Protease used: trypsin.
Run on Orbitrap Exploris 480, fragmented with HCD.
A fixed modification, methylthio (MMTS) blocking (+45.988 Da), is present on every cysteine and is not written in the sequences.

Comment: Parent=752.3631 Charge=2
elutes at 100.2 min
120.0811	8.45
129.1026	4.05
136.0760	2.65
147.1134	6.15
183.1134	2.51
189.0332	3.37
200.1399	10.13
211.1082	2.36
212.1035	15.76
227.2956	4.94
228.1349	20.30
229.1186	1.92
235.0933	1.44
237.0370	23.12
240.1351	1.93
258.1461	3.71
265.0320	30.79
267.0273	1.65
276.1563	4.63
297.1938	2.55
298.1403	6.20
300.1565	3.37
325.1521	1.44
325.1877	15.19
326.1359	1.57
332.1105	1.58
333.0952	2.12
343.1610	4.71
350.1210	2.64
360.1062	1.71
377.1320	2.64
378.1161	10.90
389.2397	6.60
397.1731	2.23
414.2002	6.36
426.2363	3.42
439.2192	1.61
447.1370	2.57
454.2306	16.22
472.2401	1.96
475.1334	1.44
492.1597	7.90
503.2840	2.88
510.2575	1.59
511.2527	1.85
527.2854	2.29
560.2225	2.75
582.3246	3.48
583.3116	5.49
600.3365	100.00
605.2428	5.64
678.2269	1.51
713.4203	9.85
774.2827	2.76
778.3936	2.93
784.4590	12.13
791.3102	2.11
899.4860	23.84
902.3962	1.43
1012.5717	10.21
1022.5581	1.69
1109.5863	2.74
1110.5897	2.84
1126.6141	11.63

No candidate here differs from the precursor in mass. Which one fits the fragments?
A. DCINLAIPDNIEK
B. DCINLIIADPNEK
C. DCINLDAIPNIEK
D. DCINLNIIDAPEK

Candidate C, DCINLDAIPNIEK. Count of matched b and y ions: 11 for A, 9 for B, 15 for C and 9 for D.

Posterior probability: 0.99
Marked peaks:
  129.1026 y1-H2O
  147.1134 y1
  200.1399 IN-CO internal
  212.1035 PN internal
  228.1349 IN internal
  229.1186 LD internal
  237.0370 a2
  258.1461 y2-H2O
  265.0320 b2
  276.1563 y2
  300.1565 LDA internal
  325.1877 IPN internal
  343.1610 NLD internal
  350.1210 a3
  360.1062 b3-H2O
  377.1320 CIN internal
  378.1161 b3
  389.2397 y3
  414.2002 NLDA internal
  454.2306 PNIE internal
  475.1334 b4-NH3
  492.1597 b4
  503.2840 y4
  582.3246 y5-H2O
  583.3116 y5-NH3
  600.3365 y5
  605.2428 b5
  713.4203 y6
  774.2827 b7-NH3
  784.4590 y7
  791.3102 b7
  899.4860 y8
  1012.5717 y9
  1109.5863 y10-NH3
  1110.5897 y10-NH3 M+1
  1126.6141 y10